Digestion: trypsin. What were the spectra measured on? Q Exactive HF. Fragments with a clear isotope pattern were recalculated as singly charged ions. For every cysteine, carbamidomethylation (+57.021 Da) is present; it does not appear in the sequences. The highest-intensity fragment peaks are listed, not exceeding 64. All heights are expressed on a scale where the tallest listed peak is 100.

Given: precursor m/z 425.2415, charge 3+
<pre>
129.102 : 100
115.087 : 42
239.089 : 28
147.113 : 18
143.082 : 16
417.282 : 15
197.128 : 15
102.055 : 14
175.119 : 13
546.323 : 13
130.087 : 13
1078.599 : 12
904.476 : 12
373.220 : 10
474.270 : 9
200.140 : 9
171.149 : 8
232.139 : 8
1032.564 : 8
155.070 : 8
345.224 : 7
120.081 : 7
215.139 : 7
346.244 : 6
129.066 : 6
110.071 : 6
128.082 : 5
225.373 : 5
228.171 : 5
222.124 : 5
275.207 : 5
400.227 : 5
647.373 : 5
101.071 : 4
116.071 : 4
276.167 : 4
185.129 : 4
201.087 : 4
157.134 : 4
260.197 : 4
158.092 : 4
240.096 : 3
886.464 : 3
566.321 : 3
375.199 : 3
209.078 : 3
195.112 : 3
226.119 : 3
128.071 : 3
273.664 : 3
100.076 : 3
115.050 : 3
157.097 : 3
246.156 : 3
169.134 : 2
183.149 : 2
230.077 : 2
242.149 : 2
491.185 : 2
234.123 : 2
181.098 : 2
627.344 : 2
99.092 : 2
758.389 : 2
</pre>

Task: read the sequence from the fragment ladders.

The precursor's neutral mass is 1272.703 Da, given m/z 425.2415 and charge 3+.

y series from the C-terminal end, starting value H2O + H+ (19.018):
y1 147.113: +128.095 = K
y2 275.207: +128.094 = K
y3 346.244: +71.037 = A
y4 417.282: +71.038 = A
y5 546.323: +129.041 = E
y6 647.373: +101.050 = T
y8 904.476: +257.103 = a gap consistent with A + W, or C(+57.02) + P, or E + Q
y9 1032.564: +128.088 = K
Last y ion to whole peptide (MH+): 241.15 = a gap consistent with L/I + Q

The b ladder begins at 1.007 (a proton) and is read from the N-terminus:
b 143.082: +142.075 = maybe A + A
b 242.149: +99.067 = V
b 627.344: +385.195 = a gap of unknown composition

The steps fix <gap 142.075>VK<gap 257.103>TEAAKK, where a mass stands for residues that they leave open.

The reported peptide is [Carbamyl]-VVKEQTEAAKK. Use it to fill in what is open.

- [Carbamyl]-V: calculated 142.074, observed 142.075
- EQ: calculated 257.101, observed 257.103
Its calculated mass is 1272.704 Da, and the precursor gives 1272.703.

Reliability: good, 85%
Annotated peaks:
| m/z | ion |
|---|---|
| 101.071 | imm. Q |
| 102.055 | imm. E |
| 115.087 | a1 |
| 129.102 | y1-H2O |
| 130.087 | y1-NH3 |
| 143.082 | b1 |
| 147.113 | y1 |
| 242.149 | b2 |
| 273.664 | y5 2+ |
| 275.207 | y2 |
| 346.244 | y3 |
| 417.282 | y4 |
| 546.323 | y5 |
| 566.321 | y10 2+ |
| 627.344 | b5 |
| 647.373 | y6 |
| 886.464 | y8-H2O |
| 904.476 | y8 |
| 1032.564 | y9 |